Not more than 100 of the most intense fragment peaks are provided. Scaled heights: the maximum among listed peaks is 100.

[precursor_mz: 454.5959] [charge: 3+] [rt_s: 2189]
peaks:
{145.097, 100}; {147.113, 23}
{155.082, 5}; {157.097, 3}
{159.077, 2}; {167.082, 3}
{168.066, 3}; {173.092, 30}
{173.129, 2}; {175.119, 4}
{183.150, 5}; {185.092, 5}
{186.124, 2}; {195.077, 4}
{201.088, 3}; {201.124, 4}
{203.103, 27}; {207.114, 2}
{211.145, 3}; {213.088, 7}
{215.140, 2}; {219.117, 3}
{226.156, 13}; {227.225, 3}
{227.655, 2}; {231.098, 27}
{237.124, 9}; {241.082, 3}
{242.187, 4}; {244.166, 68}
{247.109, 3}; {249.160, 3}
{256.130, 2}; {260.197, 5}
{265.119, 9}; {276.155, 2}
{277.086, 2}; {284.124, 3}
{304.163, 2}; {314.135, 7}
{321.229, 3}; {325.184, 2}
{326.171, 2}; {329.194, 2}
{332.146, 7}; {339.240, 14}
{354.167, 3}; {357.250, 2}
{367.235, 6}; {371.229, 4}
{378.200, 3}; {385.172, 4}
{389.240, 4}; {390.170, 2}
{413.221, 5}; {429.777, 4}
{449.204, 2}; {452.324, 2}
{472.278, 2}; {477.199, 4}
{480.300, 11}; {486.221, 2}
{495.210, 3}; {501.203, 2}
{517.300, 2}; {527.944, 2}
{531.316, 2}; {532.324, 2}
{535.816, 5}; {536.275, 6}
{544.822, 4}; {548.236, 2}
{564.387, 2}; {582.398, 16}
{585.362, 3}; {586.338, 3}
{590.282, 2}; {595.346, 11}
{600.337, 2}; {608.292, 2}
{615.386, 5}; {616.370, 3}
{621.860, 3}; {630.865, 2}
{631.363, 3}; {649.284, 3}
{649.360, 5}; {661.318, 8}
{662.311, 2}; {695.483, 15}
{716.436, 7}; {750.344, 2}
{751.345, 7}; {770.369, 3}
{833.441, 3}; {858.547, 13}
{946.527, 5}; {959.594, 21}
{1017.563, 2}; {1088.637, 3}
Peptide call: TATETYIKPIPK [99%]
Formula: C63H104N14O19; Source protein: Unconventional myosin-Va (myo5aa, A0AB32TCA0); Location: 384-395; Protein's organism: Danio rerio; Residues whose order the peaks leave open: none
Assigned peaks: {"a_2": 145.097, "y_2": 244.166, "b_2": 173.092, "int TE": 231.098, "int TE-CO": 203.103, "y_1": 147.113, "y_8": 959.594, "y_5": 582.398, "y_6": 695.483, "y_3-H2O": 339.240, "y_2-H2O": 226.156, "y_7": 858.547, "y_10++": 595.346, "y_8++": 480.300, "int TY-CO": 237.124, "int TY": 265.119, "int TE-H2O": 213.088, "int TET": 332.146, "int TET-H2O": 314.135, "int PI-CO": 183.150, "b_2-H2O": 155.082, "y_9-H2O++": 535.816, "int IK": 242.187, "y_7++": 429.777, "y_9++": 544.822, "b_4-H2O": 385.172, "int TETY": 495.210, "int TY-H2O": 247.109, "y_11-H2O++": 621.860, "b_6-H2O": 649.284, "y_9": 1088.637, "int PI": 211.145, "y_11++ iso1": 631.363, "int TYI": 378.200, "y_10-H2O++": 586.338, "y_11++": 630.865, "b_5-H2O": 486.221, "int IKPI": 452.324, "y_3": 357.250, "b_3-H2O": 256.130, "y_4++": 227.655}

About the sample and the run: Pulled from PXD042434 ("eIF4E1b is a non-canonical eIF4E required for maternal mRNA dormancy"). The origin of the sample is Danio rerio. The proteins had been digested by trypsin. Fragmentation type: HCD.